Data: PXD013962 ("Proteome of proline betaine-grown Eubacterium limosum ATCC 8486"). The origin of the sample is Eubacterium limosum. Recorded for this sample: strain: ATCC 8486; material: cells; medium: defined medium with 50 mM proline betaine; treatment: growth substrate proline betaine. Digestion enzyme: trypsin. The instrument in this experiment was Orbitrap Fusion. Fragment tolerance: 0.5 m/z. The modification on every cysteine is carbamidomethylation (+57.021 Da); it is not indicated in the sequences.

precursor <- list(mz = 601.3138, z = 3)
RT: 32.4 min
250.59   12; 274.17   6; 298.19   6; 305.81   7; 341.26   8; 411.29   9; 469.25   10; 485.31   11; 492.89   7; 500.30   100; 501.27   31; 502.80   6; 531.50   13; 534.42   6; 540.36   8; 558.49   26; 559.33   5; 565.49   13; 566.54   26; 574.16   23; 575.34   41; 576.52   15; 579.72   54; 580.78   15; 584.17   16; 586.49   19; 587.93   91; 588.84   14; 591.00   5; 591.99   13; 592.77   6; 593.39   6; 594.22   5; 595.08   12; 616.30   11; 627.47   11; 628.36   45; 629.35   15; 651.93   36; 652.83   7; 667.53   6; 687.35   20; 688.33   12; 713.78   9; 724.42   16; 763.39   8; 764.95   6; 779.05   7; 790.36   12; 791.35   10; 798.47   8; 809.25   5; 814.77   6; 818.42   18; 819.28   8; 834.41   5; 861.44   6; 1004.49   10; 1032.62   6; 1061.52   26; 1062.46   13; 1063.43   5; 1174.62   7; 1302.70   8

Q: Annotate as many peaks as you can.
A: [(274.17, "y2"), (500.30, "y4"), (250.59, "y4++"), (628.36, "y5"), (798.47, "y7"), (492.89, "y9++"), (558.49, "y10++"), (667.53, "y12++"), (341.26, "b4"), (469.25, "b5"), (540.36, "b6"), (687.35, "b7"), (818.42, "b8"), (1004.49, "b10"), (502.80, "b10++"), (1061.52, "b11"), (531.50, "b11++"), (1174.62, "b12"), (587.93, "b12++"), (1302.70, "b13"), (651.93, "b13++"), (764.95, "b15++"), (724.42, "y6-NH3"), (501.27, "y4 M+1"), (629.35, "y5 M+1"), (819.28, "b8 M+1"), (1062.46, "b11 M+1")]

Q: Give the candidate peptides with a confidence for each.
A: IGVAQAFMGEGLQPEVR
Assignment confidence: 0.99